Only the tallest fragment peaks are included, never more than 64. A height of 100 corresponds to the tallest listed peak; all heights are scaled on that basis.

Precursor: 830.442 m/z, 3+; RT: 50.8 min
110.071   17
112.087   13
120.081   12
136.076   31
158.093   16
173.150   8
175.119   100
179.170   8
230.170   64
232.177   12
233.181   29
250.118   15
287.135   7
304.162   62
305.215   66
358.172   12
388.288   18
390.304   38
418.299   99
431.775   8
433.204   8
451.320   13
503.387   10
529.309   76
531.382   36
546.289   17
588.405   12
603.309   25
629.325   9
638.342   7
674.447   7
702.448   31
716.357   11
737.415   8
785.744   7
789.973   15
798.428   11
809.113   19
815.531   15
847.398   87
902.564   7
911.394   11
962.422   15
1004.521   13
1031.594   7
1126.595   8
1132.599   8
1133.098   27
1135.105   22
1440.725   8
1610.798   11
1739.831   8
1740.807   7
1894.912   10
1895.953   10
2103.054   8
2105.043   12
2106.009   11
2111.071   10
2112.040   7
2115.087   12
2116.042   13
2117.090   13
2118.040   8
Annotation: y1 175.119 | y2 304.162 | y3 433.204 | y4 546.289 | y7 911.394 | b1 418.299 | b2 531.382 | b3 588.405 | b4 702.448 | b5 815.531 | b6 902.564 | b9++ 789.973 | y1-NH3 158.093 | y2-NH3 287.135 | y7-CH4SO 847.398 | y8-CH4SO 962.422 | y9-H2O 1440.725 | y11-CH4SO 1610.798 | a1 390.304 | a2 503.387 | a4 674.447 | precursor-CH4SO+++ 809.113 | R-NH3 immonium 112.087 | whole tag 305.215
Interpretation: [TMTpro]-LIGNLSEK[TMTpro]DM[Oxidation]SMLEER
Conf.: about even, 55%
Lower-ranked matches: [TMTpro]-LIGNLSEK[TMTpro]DMSM[Oxidation]LEER - about even, 45%
Localization is not certain.
Protein: Cytoskeleton-associated protein 5 (CKAP5, Q14008)
Position in protein: 1404-1419
Observed mass: 2488.304 Da

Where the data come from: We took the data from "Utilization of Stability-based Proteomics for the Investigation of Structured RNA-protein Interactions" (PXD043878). Organism of origin: Homo sapiens. Sample details: strain: LNCaP; material: nuclear lysate. The protease here was trypsin. Instrument used: Orbitrap Exploris 480. Fragmentation used: HCD.